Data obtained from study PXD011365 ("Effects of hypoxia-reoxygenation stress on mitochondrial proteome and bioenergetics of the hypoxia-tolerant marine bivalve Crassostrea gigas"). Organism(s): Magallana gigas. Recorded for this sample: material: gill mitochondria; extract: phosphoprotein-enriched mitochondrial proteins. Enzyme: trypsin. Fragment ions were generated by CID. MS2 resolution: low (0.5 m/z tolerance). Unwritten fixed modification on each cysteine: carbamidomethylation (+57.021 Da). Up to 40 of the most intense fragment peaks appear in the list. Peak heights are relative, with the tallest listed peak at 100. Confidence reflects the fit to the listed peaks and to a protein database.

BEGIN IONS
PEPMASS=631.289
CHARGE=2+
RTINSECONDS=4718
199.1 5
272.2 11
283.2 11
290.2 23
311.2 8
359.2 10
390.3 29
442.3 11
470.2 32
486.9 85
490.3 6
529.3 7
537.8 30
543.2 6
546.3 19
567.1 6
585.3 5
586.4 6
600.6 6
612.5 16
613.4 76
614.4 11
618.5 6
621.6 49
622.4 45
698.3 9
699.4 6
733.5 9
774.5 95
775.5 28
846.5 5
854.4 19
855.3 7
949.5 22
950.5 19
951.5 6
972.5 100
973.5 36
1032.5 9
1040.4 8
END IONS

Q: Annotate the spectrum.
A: 272.2 (b2-H2O), 290.2 (b2), 359.2 (a3), 390.3 (y3), 470.2 (b4-H2O), 486.9 (y9^2), 529.3 (y5-NH3), 546.3 (y5), 567.1 (y10^2), 585.3 (b5), 698.3 (b6-H2O), 774.5 (y7), 775.5 (y7 13C), 854.4 (b8-H2O), 855.3 (b8-H2O 13C), 972.5 (y9), 973.5 (y9 13C), 1040.4 (b9-H2O)

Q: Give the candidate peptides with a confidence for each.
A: ECPTPMGVWGK - 0.99